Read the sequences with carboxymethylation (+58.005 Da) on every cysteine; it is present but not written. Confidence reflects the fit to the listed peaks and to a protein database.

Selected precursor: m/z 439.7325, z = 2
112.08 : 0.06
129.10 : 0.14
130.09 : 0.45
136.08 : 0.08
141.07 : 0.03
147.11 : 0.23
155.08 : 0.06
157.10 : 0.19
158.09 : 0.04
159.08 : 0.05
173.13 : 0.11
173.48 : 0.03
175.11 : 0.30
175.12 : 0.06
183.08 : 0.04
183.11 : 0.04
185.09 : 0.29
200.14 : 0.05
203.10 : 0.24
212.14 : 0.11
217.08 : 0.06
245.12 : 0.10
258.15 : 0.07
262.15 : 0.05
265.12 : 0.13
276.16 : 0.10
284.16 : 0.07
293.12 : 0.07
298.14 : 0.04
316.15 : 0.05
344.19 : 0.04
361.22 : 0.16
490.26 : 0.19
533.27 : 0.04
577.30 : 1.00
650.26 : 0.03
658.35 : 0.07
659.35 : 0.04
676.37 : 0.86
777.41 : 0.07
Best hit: TTVSEVSR [confident]
PTMs: none; Precursor mass error: -0.1 ppm; Cleavages seen: 7 of 7; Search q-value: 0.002; Organism: Mytilus edulis; Stretches of unproven order: none
Interpreted peaks:
ion	m/z
y1	175.12
y2	262.15
y3	361.22
y4	490.26
y5	577.30
y6	676.37
y7	777.41
b2	203.10
y1-17	158.09
y2-17	245.12
y3-17	344.19
y6-18	658.35
y6-17	659.35
b2-18	185.09
b3-18	284.16
a2	175.11
internal SE	217.08
internal VSE-18	298.14
internal VSE	316.15

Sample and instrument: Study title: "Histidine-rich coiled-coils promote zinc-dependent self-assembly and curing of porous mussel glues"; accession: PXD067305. The biological source of the sample is Mytilus edulis. The enzyme used for digestion was trypsin. The measurements were made on Orbitrap Fusion.